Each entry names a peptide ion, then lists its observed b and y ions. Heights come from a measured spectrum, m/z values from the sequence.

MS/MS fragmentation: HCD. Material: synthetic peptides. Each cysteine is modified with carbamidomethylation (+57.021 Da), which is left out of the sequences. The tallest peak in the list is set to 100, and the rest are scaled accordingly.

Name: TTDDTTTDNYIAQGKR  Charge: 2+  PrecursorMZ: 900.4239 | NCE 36
(559.331,100%) y5
(949.521,100%) y8
(1165.596,87%) y10
(1064.548,73%) y9
(1266.644,71%) y11
(672.415,60%) y6
(175.119,41%) y1
(835.478,24%) y7
(203.103,23%) b2
(360.235,21%) y3
(488.294,16%) y4
(433.157,16%) b4

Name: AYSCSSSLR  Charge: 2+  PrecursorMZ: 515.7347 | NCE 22
(796.362,100%) y7
(235.108,34%) b2
(398.685,24%) y7++
(549.299,24%) y5
(709.330,23%) y6
(480.216,15%) y8++
(322.140,11%) b3
(462.267,7%) y4
(355.169,3%) y6++
(375.235,2%) y3
(175.119,2%) y1
(482.170,1%) b4
(959.425,1%) y8

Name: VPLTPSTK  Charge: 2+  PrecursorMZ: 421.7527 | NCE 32
(372.219,100%) y7++
(432.245,58%) y4
(533.293,55%) y5
(646.377,40%) y6
(743.430,26%) y7
(197.128,8%) b2
(248.160,7%) y2
(335.193,6%) y3
(147.113,6%) y1
(411.260,1%) b4
(310.213,1%) b3
(216.626,1%) y4++
(267.150,1%) y5++

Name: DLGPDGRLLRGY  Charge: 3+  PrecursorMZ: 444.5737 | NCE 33
(552.301,100%) y10++
(475.264,72%) y8++
(417.751,65%) y7++
(523.791,26%) y9++
(229.118,13%) b2
(621.372,3%) y5
(182.081,3%) y1
(508.288,3%) y4
(239.103,2%) y2
(286.140,2%) b3
(608.844,2%) y11++
(395.204,1%) y3
(949.521,1%) y8
(389.240,1%) y6++
(834.494,1%) y7

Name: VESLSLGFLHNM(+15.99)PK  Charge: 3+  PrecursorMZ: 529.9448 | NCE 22
(680.358,100%) y12++
(229.118,24%) b2
(744.879,22%) y13++
(580.300,15%) y10++
(636.842,9%) y11++
(536.784,4%) y9++
(316.150,3%) b3
(480.242,3%) y8++
(642.303,3%) y5
(959.477,2%) y8
(505.244,1%) y4
(244.166,1%) y2
(755.387,1%) y6
(902.455,1%) y7
(1159.593,1%) y10
(391.201,1%) y3

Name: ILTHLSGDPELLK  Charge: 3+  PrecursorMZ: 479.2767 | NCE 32
(599.376,100%) y5
(858.457,51%) y8
(554.803,48%) y10++
(971.541,39%) y9
(661.869,26%) y12++
(605.327,25%) y11++
(147.113,19%) y1
(465.282,19%) b4
(260.197,17%) y2
(373.281,15%) y3
(300.192,15%) y5++
(771.425,14%) y7
(227.175,10%) b2
(1063.542,9%) b10
(837.446,7%) b8
(502.324,7%) y4
(714.403,3%) y6
(1108.600,3%) y10
(578.366,2%) b5
(187.144,2%) y3++
(532.275,2%) b10++
(1176.626,2%) b11
(588.817,2%) b11++
(233.145,1%) b4++
(665.398,1%) b6
(934.499,1%) b9
(419.227,1%) b8++
(467.753,1%) b9++
(357.705,1%) y6++
(289.687,1%) b5++

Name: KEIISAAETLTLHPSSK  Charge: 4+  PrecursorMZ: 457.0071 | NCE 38
(418.230,100%) y4
(147.113,30%) y1
(769.420,28%) y7
(555.289,28%) y5
(371.229,26%) b3
(321.177,22%) y3
(234.145,20%) y2
(258.145,19%) b2
(642.382,16%) b6
(668.373,15%) y6
(484.313,11%) b4
(713.419,9%) b7
(571.345,8%) b5
(882.504,6%) y8
(492.280,3%) y9++
(278.148,3%) y5++
(209.618,3%) y4++
(385.214,2%) y7++
(441.756,2%) y8++
(334.690,2%) y6++

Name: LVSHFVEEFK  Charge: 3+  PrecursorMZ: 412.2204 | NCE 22
(511.751,100%) y8++
(561.285,74%) y9++
(798.403,16%) y6
(468.235,15%) y7++
(294.181,12%) y2
(552.266,11%) y4
(213.160,9%) b2
(651.335,7%) y5
(147.113,3%) y1
(471.240,3%) b8++
(437.251,2%) b4
(423.224,2%) y3
(584.319,2%) b5
(399.705,1%) y6++
(935.462,1%) y7
(812.430,1%) b7
(292.663,1%) b5++
(941.473,1%) b8
(683.388,1%) b6
(406.719,1%) b7++
(219.129,1%) b4++
(1022.494,1%) y8
(326.171,1%) y5++
(342.197,1%) b6++

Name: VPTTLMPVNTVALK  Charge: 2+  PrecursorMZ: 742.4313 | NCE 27
(841.514,100%) y8
(972.555,49%) y9
(692.897,45%) y13++
(512.308,19%) b5
(1287.734,19%) y12
(643.348,19%) b6
(1085.639,17%) y10
(1186.686,16%) y11
(298.176,14%) b3
(197.128,13%) b2
(399.224,8%) b4
(331.234,7%) y3
(147.113,5%) y1
(260.197,4%) y2
(645.393,3%) y6
(421.261,2%) y8++
(486.781,2%) y9++
(1224.666,2%) b12
(744.461,2%) y7
(1384.787,2%) y13
(531.350,2%) y5
(430.302,1%) y4
(1054.560,1%) b10
(839.470,1%) b8
(953.512,1%) b9
(1337.750,1%) b13
(740.401,1%) b7
(593.847,1%) y11++
(1153.629,1%) b11

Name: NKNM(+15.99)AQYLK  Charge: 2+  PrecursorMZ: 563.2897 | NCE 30
(883.434,100%) y7
(147.113,48%) y1
(506.268,34%) y8++
(243.145,28%) b2
(866.383,27%) b7
(260.197,22%) y2
(769.391,22%) y6
(423.260,16%) y3
(703.319,13%) b6
(979.467,10%) b8
(551.319,9%) y4
(357.188,8%) b3
(433.695,4%) b7++
(352.163,3%) b6++

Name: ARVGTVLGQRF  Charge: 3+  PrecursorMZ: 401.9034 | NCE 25
(507.267,100%) y4
(584.352,71%) b6
(620.352,39%) y5
(485.283,26%) b5
(310.679,11%) y5++
(450.246,9%) y3
(166.086,3%) y1
(697.436,2%) b7
(322.187,2%) y2
(254.137,2%) y4++
(292.679,1%) b6++
(719.420,1%) y6
(384.235,1%) b4
(228.146,1%) b2
(327.214,1%) b3
(519.812,1%) b10++
(243.145,1%) b5++
(225.627,1%) y3++
(349.221,1%) b7++

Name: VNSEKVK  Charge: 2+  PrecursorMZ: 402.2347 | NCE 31
(704.394,100%) y6
(590.351,86%) y5
(214.119,22%) b2
(558.288,18%) b5
(352.701,17%) y6++
(147.113,13%) y1
(374.276,13%) y3
(503.319,9%) y4
(246.181,9%) y2
(657.357,4%) b6
(295.679,3%) y5++
(301.151,2%) b3
(430.193,1%) b4

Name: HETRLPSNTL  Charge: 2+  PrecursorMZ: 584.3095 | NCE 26
(518.762,100%) b9++
(901.510,73%) y8
(1030.553,57%) y9
(267.109,50%) b2
(468.238,34%) b8++
(637.342,22%) b5
(531.277,20%) y5
(935.469,18%) b8
(233.150,14%) y2
(524.258,7%) b4
(800.462,5%) y7
(411.217,5%) b7++
(644.361,5%) y6
(1036.517,4%) b9
(821.426,4%) b7
(368.156,3%) b3
(367.701,3%) b6++
(347.193,2%) y3
(132.102,2%) y1
(734.394,2%) b6

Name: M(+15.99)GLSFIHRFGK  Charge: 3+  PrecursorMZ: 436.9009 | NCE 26
(496.277,100%) y8++
(581.330,76%) y10++
(552.819,30%) y9++
(644.363,24%) y5
(452.761,18%) y7++
(322.685,17%) y5++
(379.227,15%) y6++
(147.113,11%) y1
(507.304,11%) y4
(318.148,9%) b3
(205.064,8%) b2
(757.447,6%) y6
(254.156,5%) y4++
(351.203,5%) y3
(204.134,4%) y2
(991.547,2%) y8